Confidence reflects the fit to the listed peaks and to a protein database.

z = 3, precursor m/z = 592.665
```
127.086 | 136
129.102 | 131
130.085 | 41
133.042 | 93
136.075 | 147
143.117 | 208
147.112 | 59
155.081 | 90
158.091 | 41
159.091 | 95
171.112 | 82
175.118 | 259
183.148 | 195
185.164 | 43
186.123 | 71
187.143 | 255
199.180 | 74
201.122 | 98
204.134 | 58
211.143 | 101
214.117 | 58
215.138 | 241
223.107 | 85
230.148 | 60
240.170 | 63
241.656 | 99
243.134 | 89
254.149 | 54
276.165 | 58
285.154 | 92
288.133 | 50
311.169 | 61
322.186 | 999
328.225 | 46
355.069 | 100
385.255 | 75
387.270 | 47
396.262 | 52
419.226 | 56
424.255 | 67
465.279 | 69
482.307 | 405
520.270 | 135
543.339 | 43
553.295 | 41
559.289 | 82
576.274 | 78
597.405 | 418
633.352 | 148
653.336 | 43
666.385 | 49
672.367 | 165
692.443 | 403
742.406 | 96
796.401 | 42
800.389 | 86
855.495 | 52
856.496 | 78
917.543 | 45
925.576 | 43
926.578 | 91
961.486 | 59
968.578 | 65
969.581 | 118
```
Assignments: 175.12: y1 +R | 385.26: y3 +PL | 482.31: y4 +P | 241.66: y4++ | 692.44: y6 +PI | 171.11: b2 +AV | 285.15: b3 +N | 158.09: y1-NH3 | 465.28: y4-NH3 | 653.34: b6-H2O | 143.12: a2 | 159.09: immonium W
Candidates:
1) AVNVTWINGEPIPPLR 90%
PTMs: none; Chemical formula: C82H130N22O22; Calculated monoisotopic mass: 1774.9730 Da; Intensity explained: 25%; Source protein: Cold-shock domain-containing protein (PTTT1_LOCUS29359, A0A8J9X845); Position in protein: 101-116; Taxon: Phaeodactylum tricornutum; Measured neutral mass: 1774.973 Da; Residues whose order the peaks leave open: A1-V2, V4-E10, P11-I12, P14-L15

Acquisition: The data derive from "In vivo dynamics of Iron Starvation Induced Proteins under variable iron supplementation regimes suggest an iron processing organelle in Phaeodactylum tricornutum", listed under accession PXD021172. Taxon: Phaeodactylum tricornutum. Recorded for this sample: material: cells. The proteins were cleaved with trypsin. MS instrument: Q Exactive Plus.